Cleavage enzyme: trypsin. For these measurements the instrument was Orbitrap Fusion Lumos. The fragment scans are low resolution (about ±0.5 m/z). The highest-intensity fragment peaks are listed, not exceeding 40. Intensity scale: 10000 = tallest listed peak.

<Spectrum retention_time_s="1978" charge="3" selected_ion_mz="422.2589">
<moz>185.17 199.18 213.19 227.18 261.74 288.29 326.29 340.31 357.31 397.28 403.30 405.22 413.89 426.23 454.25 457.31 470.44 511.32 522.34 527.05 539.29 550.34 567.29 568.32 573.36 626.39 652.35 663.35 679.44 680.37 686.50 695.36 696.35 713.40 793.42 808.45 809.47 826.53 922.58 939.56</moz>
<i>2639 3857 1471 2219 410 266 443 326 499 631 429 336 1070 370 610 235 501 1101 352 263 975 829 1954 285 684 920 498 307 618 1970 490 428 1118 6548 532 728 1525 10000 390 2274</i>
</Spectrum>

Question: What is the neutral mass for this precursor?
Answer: With 1.00728 as the proton mass, (m/z − 1.00728) × 3 = 1263.755 Da.

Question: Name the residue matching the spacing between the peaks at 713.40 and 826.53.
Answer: With a residue mass of 113.08, leucine or isoleucine (L/I) matches the gap of 113.13.

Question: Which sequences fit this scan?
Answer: VLLILSDNHLK, high, 99%

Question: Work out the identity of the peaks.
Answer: y3 at 397.28, y3++ at 199.18, y4 at 511.32, y5 at 626.39, y6 at 713.40, y6++ at 357.31, y7 at 826.53, y7++ at 413.89, y8 at 939.56, y8++ at 470.44, y9++ at 527.05, b2 at 213.19, b3 at 326.29, y6-H2O at 695.36, y6-NH3 at 696.35, y7-H2O at 808.45, y7-NH3 at 809.47, a2 at 185.17

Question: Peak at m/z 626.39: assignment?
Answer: m/z 626.39 is due to y5, that is, the last 5 residues (DNHLK), charge 1+.

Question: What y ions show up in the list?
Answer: y3, y4, y5, y6, y7, y8 and y9.

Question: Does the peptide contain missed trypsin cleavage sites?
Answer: It has none.

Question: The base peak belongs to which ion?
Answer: The peak at m/z 826.53 is the ion y7, which here means the last 7 residues (LSDNHLK), charge 1+.